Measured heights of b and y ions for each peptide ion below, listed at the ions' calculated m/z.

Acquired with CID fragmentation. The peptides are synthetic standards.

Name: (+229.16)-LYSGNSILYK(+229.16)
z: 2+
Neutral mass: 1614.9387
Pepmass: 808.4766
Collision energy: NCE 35
m/z (Th) | height | Annotation
---: | ---: | ---:
343.254 | 68 | b1
376.276 | 78 | y1
506.318 | 48 | b2
539.339 | 100 | y2
593.350 | 30 | b3
637.353 | 2 | y9^2
650.371 | 11 | b4
652.423 | 86 | y3
764.414 | 26 | b5
765.507 | 58 | y4
851.446 | 35 | b6
852.539 | 62 | y5
964.530 | 41 | b7
966.582 | 32 | y6
1023.604 | 28 | y7
1077.614 | 44 | b8
1110.636 | 43 | y8
1240.677 | 16 | b9
1273.699 | 32 | y9
//

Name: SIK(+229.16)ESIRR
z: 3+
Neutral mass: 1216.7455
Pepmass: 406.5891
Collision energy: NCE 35
m/z (Th) | height | Annotation
---: | ---: | ---:
166.114 | 1 | y2^2
175.119 | 41 | y1
201.123 | 10 | b2
222.656 | 2 | y3^2
266.172 | 47 | y4^2
279.694 | 5 | b3^2
330.693 | 13 | y5^2
331.220 | 13 | y2
344.216 | 5 | b4^2
387.732 | 30 | b5^2
444.304 | 8 | y3
509.322 | 35 | y6^2
522.324 | 70 | b7^2
531.336 | 100 | y4
558.381 | 13 | b3
565.864 | 2 | y7^2
660.379 | 4 | y5
687.424 | 19 | b4
774.456 | 1 | b5
887.540 | 2 | b6
//

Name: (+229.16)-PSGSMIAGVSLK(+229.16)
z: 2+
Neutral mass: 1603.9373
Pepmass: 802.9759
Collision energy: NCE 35
m/z (Th) | height | Annotation
---: | ---: | ---:
376.276 | 100 | y1
414.255 | 15 | b2
471.276 | 12 | b3
489.360 | 33 | y2
558.308 | 38 | b4
576.392 | 84 | y3
596.352 | 1 | y10^2
675.460 | 19 | y4
689.349 | 100 | b5
732.482 | 73 | y5
873.470 | 60 | b7
916.603 | 37 | y7
930.492 | 37 | b8
1029.560 | 62 | b9
1047.643 | 18 | y8
1116.592 | 29 | b10
1134.675 | 16 | y9
1191.697 | 18 | y10
1229.676 | 18 | b11
1278.729 | 8 | y11
//

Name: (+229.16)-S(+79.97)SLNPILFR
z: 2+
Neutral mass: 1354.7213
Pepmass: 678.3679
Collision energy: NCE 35
m/z (Th) | height | Annotation
---: | ---: | ---:
322.187 | 13 | y2
323.208 | 2 | y5^2
380.229 | 1 | y6^2
397.169 | 18 | b1
435.271 | 19 | y3
484.201 | 3 | b2
548.355 | 3 | y4
597.285 | 13 | b3
645.408 | 100 | y5
711.328 | 57 | b4
759.451 | 34 | y6
808.380 | 2 | b5
872.535 | 15 | y7
921.464 | 19 | b6
959.567 | 51 | y8
1034.548 | 13 | b7
1181.617 | 10 | b8
//